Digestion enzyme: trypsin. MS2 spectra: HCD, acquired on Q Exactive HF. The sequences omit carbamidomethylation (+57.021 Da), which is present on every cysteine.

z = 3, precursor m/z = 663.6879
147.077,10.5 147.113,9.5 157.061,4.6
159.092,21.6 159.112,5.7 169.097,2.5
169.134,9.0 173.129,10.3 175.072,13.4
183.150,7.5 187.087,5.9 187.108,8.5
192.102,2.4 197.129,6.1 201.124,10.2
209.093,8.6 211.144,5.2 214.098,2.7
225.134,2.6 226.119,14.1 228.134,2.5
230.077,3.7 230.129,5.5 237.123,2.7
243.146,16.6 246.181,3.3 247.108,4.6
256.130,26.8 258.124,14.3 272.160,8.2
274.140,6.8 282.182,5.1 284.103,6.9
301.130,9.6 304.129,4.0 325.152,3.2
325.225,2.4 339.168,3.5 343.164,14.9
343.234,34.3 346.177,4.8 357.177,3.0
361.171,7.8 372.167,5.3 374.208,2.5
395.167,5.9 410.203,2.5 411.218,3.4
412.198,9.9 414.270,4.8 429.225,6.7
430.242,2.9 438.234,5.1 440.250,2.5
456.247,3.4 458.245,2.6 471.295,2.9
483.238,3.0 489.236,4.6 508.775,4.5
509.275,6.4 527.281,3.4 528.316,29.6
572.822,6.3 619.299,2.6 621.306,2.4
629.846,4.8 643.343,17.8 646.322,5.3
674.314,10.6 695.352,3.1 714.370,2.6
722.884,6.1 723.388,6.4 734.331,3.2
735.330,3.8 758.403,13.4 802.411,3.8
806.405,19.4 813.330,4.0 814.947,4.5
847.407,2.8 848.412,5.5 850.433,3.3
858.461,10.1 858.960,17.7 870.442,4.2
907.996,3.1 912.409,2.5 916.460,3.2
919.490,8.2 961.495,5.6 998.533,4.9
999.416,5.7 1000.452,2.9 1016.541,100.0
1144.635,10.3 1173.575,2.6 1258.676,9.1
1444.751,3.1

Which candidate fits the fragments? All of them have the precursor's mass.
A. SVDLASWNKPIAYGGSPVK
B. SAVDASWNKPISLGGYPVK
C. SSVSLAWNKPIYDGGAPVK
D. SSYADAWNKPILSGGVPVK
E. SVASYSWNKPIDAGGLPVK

Answer: C
Per candidate, the matched b and y ions number 5 for A, 3 for B, 24 for C, 5 for D and 4 for E.

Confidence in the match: near certain, 99%
Matched peaks: a2 (147.077), y1 (147.113), b2-H2O (157.061), imm. W (159.092), int. SV-CO (159.112), int. AP (169.097), int. PV-CO (169.134), int. SL-CO (173.129), b2 (175.072), int. PI-CO (183.150), int. SV (187.108), int. PV (197.129), int. SL (201.124), int. PI (211.144), int. GAP (226.119), int. DGG (230.077), int. AW-CO (230.129), int. NK (243.146), y2 (246.181), b3-H2O (256.130), int. AW (258.124), int. SLA (272.160), b3 (274.140), int. WN (301.130), y3-H2O (325.225), b4-H2O (343.164), y3 (343.234), b4 (361.171), int. AWN (372.167), int. PIY (374.208), y4 (414.270), int. WNK (429.225), b5-H2O (456.247), y5 (471.295), int. PIYD (489.236), y10^2 (508.775), b6-H2O (527.281), y6 (528.316), y11^2 (572.822), y12^2 (629.846), y7 (643.343), y13-NH3^2 (714.370), y13^2 (722.884), y13^2+i (723.388), y14^2 (758.403), y8 (806.405), y15^2 (814.947), y16^2 (858.461), y16^2+i (858.960), y17^2 (907.996), y9 (919.490), y10-H2O (998.533), y10 (1016.541), y11 (1144.635), y12 (1258.676), y13 (1444.751)